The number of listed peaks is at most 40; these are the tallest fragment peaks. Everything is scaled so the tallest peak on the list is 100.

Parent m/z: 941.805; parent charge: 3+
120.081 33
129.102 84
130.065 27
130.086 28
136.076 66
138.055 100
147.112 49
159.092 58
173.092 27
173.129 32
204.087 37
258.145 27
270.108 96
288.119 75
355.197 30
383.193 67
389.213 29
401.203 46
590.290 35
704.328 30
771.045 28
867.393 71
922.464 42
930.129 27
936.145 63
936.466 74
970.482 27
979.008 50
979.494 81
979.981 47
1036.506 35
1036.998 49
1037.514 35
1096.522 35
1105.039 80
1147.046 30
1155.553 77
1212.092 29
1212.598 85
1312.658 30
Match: EASILTHDSSIRYLQEIYNSNNQK (confidence 0.90)
Intensity explained: 58%; Cleavages seen: 11 of 23; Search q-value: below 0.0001; Protein match: Fibrinogen gamma chain (FGG, P02679); Position in protein: 123-146; Measured neutral mass: 2822.393 Da; Termini: one end was not made by the enzyme; Order taken from the database: E1-S3, D8-E16, S20-N21, N22-Q23
Matched peaks: 129.102 (y1-H2O+), 130.086 (y1-NH3+), 136.076 (imm. Y), 147.112 (y1+), 173.092 (a2+), 258.145 (y2-NH3+), 270.108 (b3-H2O+), 288.119 (b3+), 383.193 (b4-H2O+), 389.213 (y3+), 401.203 (b4+), 590.290 (y5+), 704.328 (y6+), 867.393 (y7+), 922.464 (b16++), 970.482 (b17-NH3++), 979.008 (b17++), 1036.506 (y17++), 1096.522 (y18-NH3++), 1105.039 (y18++), 1147.046 (y19-NH3++), 1155.553 (y19++), 1212.092 (y20++)

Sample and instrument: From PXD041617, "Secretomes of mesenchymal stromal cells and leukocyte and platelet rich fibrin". Sample organism: Homo sapiens. Conditions of this sample: material: L-PRF conditioned medium; extract: conditioned medium, 3 kDa ultrafiltration. The proteins had been digested by trypsin. Spectra were acquired by HCD fragmentation; the instrument was LTQ Orbitrap Elite.